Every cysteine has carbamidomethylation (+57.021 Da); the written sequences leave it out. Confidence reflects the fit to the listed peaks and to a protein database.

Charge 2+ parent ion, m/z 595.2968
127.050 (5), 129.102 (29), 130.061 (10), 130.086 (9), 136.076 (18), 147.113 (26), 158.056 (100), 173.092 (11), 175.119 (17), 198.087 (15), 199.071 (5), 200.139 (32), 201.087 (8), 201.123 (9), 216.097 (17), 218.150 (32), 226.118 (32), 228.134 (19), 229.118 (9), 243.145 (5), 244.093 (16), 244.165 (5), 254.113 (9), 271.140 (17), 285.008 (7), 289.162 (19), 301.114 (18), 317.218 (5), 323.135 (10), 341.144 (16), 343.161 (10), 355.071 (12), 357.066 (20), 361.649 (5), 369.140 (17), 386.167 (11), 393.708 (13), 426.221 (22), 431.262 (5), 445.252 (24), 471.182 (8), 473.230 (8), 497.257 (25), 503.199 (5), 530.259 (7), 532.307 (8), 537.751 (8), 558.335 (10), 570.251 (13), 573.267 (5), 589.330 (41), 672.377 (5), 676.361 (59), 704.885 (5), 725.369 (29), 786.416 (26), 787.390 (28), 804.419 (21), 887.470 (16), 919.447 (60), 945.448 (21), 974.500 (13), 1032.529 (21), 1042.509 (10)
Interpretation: [Carbamyl]-NLDQSGTNVAK - 0.85
Elemental formula: C47H80N16O20; Theoretical neutral mass: 1188.5735 Da; Precursor error: +4.7 ppm; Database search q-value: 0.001; Source protein: Apolipoprotein L2 (APOL2, Q9BQE5); Position in protein: 183-193; Neutral mass: 1188.579 Da
Explained peaks:
y1 147.113
y2 218.150
y3 317.218
y4 431.262
y5 532.307
y6 589.330
y7 676.361
y8 804.419
y9 919.447
y10 1032.529
b1 158.056
b2 271.140
b3 386.167
y1-H2O 129.102
y1-NH3 130.086
y2-H2O 200.139
y2-NH3 201.123
y8-H2O 786.416
y8-NH3 787.390
y8-H2O++ 393.708
b2-NH3 254.113
b3-NH3 369.140
a1 130.061
a2 243.145
int QS-H2O 198.087
int QS 216.097
int LD 229.118
int DQ 244.093

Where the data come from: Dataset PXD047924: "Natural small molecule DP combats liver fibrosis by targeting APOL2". Sample origin: Homo sapiens. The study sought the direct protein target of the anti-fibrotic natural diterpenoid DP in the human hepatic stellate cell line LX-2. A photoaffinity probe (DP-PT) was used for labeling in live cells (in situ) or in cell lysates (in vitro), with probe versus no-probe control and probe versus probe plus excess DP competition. The sample: strain: LX-2; material: hepatic stellate cells (live-cell labeling); comparison: 10 µM DP-PT probe versus no-probe control. The protein sample was treated with trypsin for digestion. MS2 spectra: HCD, acquired on Q Exactive.